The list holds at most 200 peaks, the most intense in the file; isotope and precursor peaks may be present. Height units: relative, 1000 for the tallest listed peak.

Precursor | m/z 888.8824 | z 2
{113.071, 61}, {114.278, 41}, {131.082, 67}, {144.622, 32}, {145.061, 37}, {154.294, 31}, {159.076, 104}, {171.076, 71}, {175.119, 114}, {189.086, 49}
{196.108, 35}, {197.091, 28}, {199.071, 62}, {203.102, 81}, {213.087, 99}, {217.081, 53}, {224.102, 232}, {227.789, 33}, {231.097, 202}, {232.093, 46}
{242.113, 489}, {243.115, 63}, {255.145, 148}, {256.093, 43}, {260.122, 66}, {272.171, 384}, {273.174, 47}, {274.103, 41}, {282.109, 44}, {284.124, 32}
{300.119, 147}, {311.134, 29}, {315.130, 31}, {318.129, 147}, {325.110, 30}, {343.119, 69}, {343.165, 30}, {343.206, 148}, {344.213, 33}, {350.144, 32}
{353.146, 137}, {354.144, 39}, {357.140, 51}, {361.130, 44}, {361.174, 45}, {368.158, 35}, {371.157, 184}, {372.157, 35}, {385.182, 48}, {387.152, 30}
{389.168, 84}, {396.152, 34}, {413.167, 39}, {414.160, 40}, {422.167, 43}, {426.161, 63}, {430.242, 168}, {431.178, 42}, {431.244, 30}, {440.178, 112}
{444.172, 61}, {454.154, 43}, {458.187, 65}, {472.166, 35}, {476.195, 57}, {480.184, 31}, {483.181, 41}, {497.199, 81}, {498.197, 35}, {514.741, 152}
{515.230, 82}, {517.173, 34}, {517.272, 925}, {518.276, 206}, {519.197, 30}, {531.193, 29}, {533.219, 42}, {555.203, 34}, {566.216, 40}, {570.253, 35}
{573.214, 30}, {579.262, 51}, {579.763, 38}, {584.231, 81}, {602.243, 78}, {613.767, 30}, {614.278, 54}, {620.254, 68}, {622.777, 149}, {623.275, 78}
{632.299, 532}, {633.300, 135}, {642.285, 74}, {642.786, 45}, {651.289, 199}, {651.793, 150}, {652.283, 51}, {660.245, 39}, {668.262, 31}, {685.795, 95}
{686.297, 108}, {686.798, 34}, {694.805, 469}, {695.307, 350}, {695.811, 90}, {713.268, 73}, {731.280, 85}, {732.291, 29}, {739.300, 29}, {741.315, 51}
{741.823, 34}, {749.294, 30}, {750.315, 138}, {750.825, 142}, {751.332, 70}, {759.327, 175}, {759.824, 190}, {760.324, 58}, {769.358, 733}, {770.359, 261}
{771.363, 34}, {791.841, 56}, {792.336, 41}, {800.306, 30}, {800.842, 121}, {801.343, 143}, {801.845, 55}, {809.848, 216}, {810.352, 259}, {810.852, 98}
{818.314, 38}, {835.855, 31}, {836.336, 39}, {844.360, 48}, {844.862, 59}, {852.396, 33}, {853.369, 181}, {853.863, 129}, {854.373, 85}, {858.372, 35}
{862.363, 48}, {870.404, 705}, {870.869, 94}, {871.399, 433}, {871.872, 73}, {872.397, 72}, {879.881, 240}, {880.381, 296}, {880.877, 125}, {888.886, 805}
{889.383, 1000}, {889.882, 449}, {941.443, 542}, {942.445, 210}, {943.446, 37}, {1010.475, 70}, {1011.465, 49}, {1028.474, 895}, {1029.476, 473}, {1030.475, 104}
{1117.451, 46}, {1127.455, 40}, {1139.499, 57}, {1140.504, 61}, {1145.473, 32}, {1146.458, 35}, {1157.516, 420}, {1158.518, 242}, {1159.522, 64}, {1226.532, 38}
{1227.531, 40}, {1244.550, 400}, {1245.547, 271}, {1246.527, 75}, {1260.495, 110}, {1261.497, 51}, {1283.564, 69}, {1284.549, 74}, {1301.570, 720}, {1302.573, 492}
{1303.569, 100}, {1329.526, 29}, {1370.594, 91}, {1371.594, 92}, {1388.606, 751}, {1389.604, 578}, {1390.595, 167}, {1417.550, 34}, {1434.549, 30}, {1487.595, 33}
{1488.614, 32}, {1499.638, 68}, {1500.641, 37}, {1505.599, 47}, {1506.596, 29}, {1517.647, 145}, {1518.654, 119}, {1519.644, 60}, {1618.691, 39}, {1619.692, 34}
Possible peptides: {"ASTESGSESATHDSSAPR": "99%"}
Mods: none
Formula: C68H109N23O33
Monoisotopic mass: 1775.7558 Da
Precursor error: -3.1 ppm
Specificity: one end was not made by the enzyme
Residues whose order the peaks leave open: none
Marked peaks: y1 = 175.12; y2 = 272.17; y3 = 343.21; y4 = 430.24; y5 = 517.27; y6 = 632.30; y7 = 769.36; y8 = 870.40; y9 = 941.44; y10 = 1028.47; y10(2+) = 514.74; y11 = 1157.52; y11(2+) = 579.26; y12 = 1244.55; y12(2+) = 622.78; y13 = 1301.57; y13(2+) = 651.29; y14 = 1388.61; y14(2+) = 694.81; y15 = 1517.65; y15(2+) = 759.33; y16 = 1618.69; y16(2+) = 809.85; y17(2+) = 853.37; b2 = 159.08; b3 = 260.12; b4 = 389.17; b5 = 476.20; b6 = 533.22; b7 = 620.25; b8 = 749.29; b12 = 1145.47; b13 = 1260.50; b15 = 1434.55; b16 = 1505.60; y2-NH3 = 255.15; y8-H2O = 852.40; y11-H2O = 1139.50; y11-H2O(2+) = 570.25; y12-H2O = 1226.53; y12-NH3 = 1227.53; y12-H2O(2+) = 613.77; y13-H2O = 1283.56; y13-NH3 = 1284.55; y13-H2O(2+) = 642.29; y14-H2O = 1370.59; y14-H2O(2+) = 685.80; y14-NH3(2+) = 686.30; y15-H2O = 1499.64; y15-H2O(2+) = 750.32; y16-H2O(2+) = 800.84; y16-NH3(2+) = 801.34; y17-H2O(2+) = 844.36; b3-H2O = 242.11; b4-H2O = 371.16; b5-H2O = 458.19; b7-H2O = 602.24; b8-H2O = 731.28; b9-H2O = 818.31; b12-H2O = 1127.46; b14-H2O = 1329.53; b16-H2O = 1487.60; a2 = 131.08; a4 = 361.17; prec-H2O(2+) = 879.88; prec(2+) = 888.89; SG internal = 145.06; ST-H2O internal = 171.08; ST internal = 189.09; ES-H2O internal = 199.07; TE-CO internal = 203.10; TE-H2O internal = 213.09; ES internal = 217.08; TE internal = 231.10; SGS internal = 232.09; ESG-H2O internal = 256.09; ESG internal = 274.10; STE-H2O internal = 300.12; STE internal = 318.13; b3-H2O M+1 = 243.12; y2 M+1 = 273.17; y3 M+1 = 344.21; b4-H2O M+1 = 372.16; y4 M+1 = 431.24; y5 M+1 = 518.28; y11(2+) M+1 = 579.76; y12(2+) M+1 = 623.28; y6 M+1 = 633.30; y13-H2O(2+) M+1 = 642.79; y13(2+) M+1 = 651.79; y14-NH3(2+) M+1 = 686.80; y14(2+) M+1 = 695.31; y14(2+) M+2 = 695.81; y15(2+) M+1 = 759.82; y15(2+) M+2 = 760.32; y7 M+1 = 770.36; y7 M+2 = 771.36; y16-NH3(2+) M+1 = 801.85; y16(2+) M+1 = 810.35; y16(2+) M+2 = 810.85; y17-H2O(2+) M+1 = 844.86; y17(2+) M+1 = 853.86; prec-H2O(2+) M+1 = 880.38; prec-H2O(2+) M+2 = 880.88; prec(2+) M+1 = 889.38; prec(2+) M+2 = 889.88; y9 M+1 = 942.45; y9 M+2 = 943.45; y10 M+1 = 1029.48; y10 M+2 = 1030.48; y11-H2O M+1 = 1140.50; y11 M+1 = 1158.52; y11 M+2 = 1159.52; y12 M+1 = 1245.55; b13 M+1 = 1261.50; y13 M+1 = 1302.57; y13 M+2 = 1303.57; y14-H2O M+1 = 1371.59; y14 M+1 = 1389.60; y14 M+2 = 1390.60; y15-H2O M+1 = 1500.64; b16 M+1 = 1506.60; y15 M+1 = 1518.65; y16 M+1 = 1619.69

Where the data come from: Sample origin: Mus musculus. Protease for the digest: trypsin. Acquisition details: instrument Orbitrap Exploris 480, fragmentation HCD.